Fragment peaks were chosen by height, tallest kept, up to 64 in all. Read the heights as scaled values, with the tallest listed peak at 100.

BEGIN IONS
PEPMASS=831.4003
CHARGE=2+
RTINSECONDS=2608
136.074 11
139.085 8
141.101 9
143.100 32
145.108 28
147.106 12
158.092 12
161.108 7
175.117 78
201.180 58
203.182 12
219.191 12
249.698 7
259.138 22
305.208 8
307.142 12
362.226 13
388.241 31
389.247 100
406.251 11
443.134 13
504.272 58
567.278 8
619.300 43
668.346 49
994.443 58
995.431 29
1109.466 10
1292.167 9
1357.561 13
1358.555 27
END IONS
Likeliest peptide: [+304.2054]-TFDYPDDDITR
Chance of being right: 0.99
Calculated monoisotopic mass: 1660.7887 Da; Mass error: -1.6 ppm; Explained intensity: 58%; Bonds covered: 6 of 10; Source protein: Odorant-binding protein 44a, isoform A (Obp44a, Q7K084); Organism: Drosophila melanogaster; Measured neutral mass: 1660.786 Da; Residues the ladder does not order: T1-F2, Y4-D6, I9-T10
Peaks accounted for: 175.12 [y1+] | 389.25 [y3+] | 504.27 [y4+] | 619.30 [y5+] | 994.44 [y8+] | 1109.47 [y9+] | 668.35 [b3+] | 158.09 [y1-NH3+] | 259.14 [y2-NH3+] | 443.13 [internal-PDDD] | 136.07 [imm Y] | 305.21 [whole tag]

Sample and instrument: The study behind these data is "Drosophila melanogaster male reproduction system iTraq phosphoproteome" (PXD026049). The sample was taken from Drosophila melanogaster. Recorded for this sample: material: male reproductive system (testis, accessory gland, ejaculatory duct, ejaculatory bulb); extract: TiO2 phosphopeptide enrichment; mixed conditions: Wolbachia wMel-infected and uninfected males, 3 replicates each. Digested with trypsin. The peptide ions were fragmented by HCD; the mass spectrometer was Q Exactive HF.